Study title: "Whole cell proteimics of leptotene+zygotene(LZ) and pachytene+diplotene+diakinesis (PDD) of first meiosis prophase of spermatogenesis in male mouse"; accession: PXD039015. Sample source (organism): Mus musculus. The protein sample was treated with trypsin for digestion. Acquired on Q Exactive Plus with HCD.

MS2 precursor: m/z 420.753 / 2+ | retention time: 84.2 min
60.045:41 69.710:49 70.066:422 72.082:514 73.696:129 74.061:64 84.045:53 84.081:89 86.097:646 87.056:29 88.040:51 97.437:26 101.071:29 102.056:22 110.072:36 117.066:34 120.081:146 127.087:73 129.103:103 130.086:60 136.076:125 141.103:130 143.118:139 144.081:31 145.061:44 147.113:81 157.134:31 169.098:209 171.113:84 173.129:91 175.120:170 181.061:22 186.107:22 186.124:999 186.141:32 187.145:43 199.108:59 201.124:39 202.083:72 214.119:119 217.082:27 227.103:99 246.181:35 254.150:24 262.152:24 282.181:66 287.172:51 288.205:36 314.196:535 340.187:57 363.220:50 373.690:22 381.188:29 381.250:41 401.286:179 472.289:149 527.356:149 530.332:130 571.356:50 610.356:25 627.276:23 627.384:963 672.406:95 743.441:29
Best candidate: NVPEILR
Probability correct: 0.98
Not ruled out: none in contention
Modifications: none; Elemental formula: C37H65N11O11; Monoisotopic mass: 839.4865 Da; Intensity explained: 63%; Neutral mass: 839.491 Da
Matched peaks: 175.120 = y1; 288.205 = y2; 401.286 = y3; 530.332 = y4; 627.384 = y5; 314.196 = y5^2; 214.119 = b2; 610.356 = y5-NH3; 87.056 = a1; 186.124 = a2; 199.108 = PE-CO internal; 227.103 = PE internal; 340.187 = PEI internal; 70.066 = imm(P); 72.082 = imm(V); 84.045 = imm(E-H2O); 86.097 = imm(L/I); 102.056 = imm(E)